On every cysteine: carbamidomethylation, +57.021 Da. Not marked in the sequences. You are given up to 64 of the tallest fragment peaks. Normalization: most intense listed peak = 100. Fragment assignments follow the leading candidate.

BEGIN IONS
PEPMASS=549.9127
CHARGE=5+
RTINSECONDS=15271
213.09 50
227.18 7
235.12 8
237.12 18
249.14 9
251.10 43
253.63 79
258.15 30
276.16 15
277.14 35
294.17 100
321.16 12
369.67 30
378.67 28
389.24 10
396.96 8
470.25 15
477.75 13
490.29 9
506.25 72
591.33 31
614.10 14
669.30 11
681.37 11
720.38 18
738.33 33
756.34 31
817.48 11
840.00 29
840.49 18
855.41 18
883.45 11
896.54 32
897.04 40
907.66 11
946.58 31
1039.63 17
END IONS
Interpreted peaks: {"213.09": "int. PD", "227.18": "int. LL", "235.12": "int. HP", "251.10": "int. YS", "253.63": "b(4)^2", "258.15": "y(2)-H2O", "276.16": "y(2)", "277.14": "b(2)-NH3", "294.17": "b(2)", "369.67": "b(6)-H2O^2", "378.67": "b(6)^2", "389.24": "y(3)", "477.75": "b(8)^2", "490.29": "y(4)", "506.25": "b(4)", "591.33": "y(5)", "669.30": "b(5)", "720.38": "y(6)", "738.33": "b(6)-H2O", "756.34": "b(6)", "817.48": "b(14)^2", "840.00": "y(14)^2", "855.41": "b(7)", "883.45": "y(7)", "896.54": "y(15)^2", "897.04": "y(15)^2 iso1"}
Candidate: RHPDYSVVLLLRLAKTYETTLEK (0.99)
Precursor error: +1.7 ppm; Share of listed intensity explained: 83%; Neutral mass: 2744.527 Da

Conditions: The origin of the sample is Homo sapiens. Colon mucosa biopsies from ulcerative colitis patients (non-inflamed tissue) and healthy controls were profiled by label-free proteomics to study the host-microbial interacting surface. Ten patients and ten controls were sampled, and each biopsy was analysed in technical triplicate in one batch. Sample details: material: colon mucosa biopsy (sigmoid); clinical group: ulcerative colitis (non-inflamed tissue); method: nanoLC C18, Q Exactive Plus, positive DDA, label-free. enzyme=trypsin. Fragmentation by HCD.